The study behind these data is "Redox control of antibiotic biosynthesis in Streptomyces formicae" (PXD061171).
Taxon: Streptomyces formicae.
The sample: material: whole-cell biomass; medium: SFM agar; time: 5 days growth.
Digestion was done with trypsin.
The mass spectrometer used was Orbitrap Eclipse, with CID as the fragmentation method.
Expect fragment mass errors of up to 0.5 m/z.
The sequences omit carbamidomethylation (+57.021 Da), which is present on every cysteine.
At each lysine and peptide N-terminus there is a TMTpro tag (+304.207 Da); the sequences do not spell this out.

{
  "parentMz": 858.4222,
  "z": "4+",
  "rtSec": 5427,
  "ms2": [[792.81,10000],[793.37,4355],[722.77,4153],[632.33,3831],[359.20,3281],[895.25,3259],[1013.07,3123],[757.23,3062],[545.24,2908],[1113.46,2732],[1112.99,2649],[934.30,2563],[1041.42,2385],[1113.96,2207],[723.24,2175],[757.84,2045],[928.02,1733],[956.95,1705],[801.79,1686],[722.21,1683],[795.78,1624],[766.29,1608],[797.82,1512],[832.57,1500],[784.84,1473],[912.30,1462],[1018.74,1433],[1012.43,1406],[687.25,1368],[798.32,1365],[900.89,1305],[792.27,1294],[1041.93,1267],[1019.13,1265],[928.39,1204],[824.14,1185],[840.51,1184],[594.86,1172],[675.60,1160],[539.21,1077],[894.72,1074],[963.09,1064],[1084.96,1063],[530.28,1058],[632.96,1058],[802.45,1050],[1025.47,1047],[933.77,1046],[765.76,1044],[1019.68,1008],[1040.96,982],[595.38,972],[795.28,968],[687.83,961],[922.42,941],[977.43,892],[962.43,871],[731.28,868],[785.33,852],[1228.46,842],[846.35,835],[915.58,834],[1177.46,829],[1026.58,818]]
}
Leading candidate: VWEGSLTEGSGTVTFDSSGIGEQAVSWPSR
Confidence: 99%
Formula: C144[13C]7H229N37[15N]2O52
Calculated mass: 3429.6649 Da
Intensity explained: 18%
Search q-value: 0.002
Protein match: Organic hydroperoxide resistance protein (KY5_6875, A0A291QKA8)
Location: 10-39
Protein's organism: Streptomyces formicae
Measured neutral mass: 3429.660 Da
Termini: one end was not made by the enzyme
Residues the ladder does not order: V1-L6, T7-E8, G9-S10, T12-F15, D16-Q23, P28-R30
Peak labels: 359.20 y3, 545.24 y4, 632.33 y5, 731.28 y6, 802.45 y7, 928.39 b15^2, 1012.43 y19^2, 1040.96 y20^2, 1112.99 y22^2, 1177.46 y23^2 or b21-H2O^2, 1228.46 y24^2